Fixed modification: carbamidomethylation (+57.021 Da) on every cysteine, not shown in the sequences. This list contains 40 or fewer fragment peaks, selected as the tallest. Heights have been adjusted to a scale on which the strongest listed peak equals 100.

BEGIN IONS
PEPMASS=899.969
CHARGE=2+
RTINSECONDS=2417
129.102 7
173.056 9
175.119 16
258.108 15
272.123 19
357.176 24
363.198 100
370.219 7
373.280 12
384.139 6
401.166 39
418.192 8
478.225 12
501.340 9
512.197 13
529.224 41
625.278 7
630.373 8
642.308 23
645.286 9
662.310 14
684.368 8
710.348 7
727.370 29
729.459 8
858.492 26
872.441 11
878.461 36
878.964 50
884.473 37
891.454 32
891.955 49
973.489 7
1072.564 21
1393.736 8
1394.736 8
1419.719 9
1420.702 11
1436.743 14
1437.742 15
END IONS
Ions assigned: {"175.12": "y1", "363.20": "y3", "478.23": "y4", "662.31": "y6", "872.44": "y8", "973.49": "y9", "1072.56": "y10", "370.22": "b3", "727.37": "b6", "1436.74": "b13", "645.29": "y6-NH3", "710.35": "b6-NH3", "1419.72": "b13-NH3", "129.10": "a1", "891.45": "precursor-NH3++", "891.96": "precursor-NH3++ 13C", "1437.74": "b13 13C"}
Likeliest peptide: [Carbamyl]-IGRIEDVTPIPSDSTR
Confidence: 0.99
Alternative assignments: nothing close
PTMs: carbamylation on the N-terminus
Elemental formula: C75H127N23O28
Monoisotopic mass: 1797.9221 Da
Intensity explained: 46%

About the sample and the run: Species sampled: Homo sapiens. Conditions of this sample: material: lung tissue; clinical group: lung squamous cell carcinoma tumor; method: label-free LC-MS/MS, Q Exactive, basic reversed-phase fractionation; fraction: bRPLC fraction 02. For digestion, trypsin was used. MS/MS fragmentation: HCD.